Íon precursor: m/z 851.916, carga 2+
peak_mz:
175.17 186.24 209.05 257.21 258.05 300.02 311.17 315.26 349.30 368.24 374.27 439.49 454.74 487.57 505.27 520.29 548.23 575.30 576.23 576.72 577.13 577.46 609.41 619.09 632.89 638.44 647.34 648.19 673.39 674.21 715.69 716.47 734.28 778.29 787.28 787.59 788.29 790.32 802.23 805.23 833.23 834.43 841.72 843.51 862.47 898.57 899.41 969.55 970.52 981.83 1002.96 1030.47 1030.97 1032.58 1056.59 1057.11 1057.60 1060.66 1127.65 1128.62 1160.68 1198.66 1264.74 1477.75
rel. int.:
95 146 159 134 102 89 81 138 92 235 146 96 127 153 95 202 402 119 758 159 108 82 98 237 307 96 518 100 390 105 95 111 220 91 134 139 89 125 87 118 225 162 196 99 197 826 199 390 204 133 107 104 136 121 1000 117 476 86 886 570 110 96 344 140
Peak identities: 1056.59 [y11] | 1127.65 [y12] | 898.57 [y9] | 576.23 [b6] | 1128.62 [y12 iso1] | 647.34 [b7] | 548.23 [a6] | 673.39 [y6] | 969.55 [y10] | 1264.74 [y13] | 632.89 [y13++] | 368.24 [b4] | 734.28 [b8] | 970.52 [y10 iso1] | 899.41 [y9 iso1] | 862.47 [b10] | 716.47 [b8-H2O] | 674.21 [y6 iso1] | 1030.47 [b12] | 648.19 [b7 iso1] | 1198.66 [b14] | 175.17 [y1] | 505.27 [y4]
Ranked matches: {"[Gln->pyro-Glu]-QAGQAHASAGPAPATQTR": "almost certain, 99%"}
Molecular formula: C70H111N25O25
Calculated monoisotopic mass: 1701.8183 Da
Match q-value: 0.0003
From protein: Erdr1 protein (Erdr1, Q6PED5)
Residues: 53-70
Species: Mus musculus
Order not shown by the fragments: Q1-Q4, P11-A12, P13-A14, T15-T17

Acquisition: This sample is of Mus musculus origin. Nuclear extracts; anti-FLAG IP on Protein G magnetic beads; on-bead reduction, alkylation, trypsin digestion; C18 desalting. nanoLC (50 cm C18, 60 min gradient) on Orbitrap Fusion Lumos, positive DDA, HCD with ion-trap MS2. Recorded for this sample: strain: embryonic stem cells; material: nuclear extract; genotype: FLAG-BMAL1 expressing; treatment: anti-FLAG immunoprecipitation; extract: anti-FLAG pull-down, on-bead tryptic digest. Protease: trypsin. Acquired with HCD fragmentation. Fragment tolerance: 0.5 m/z.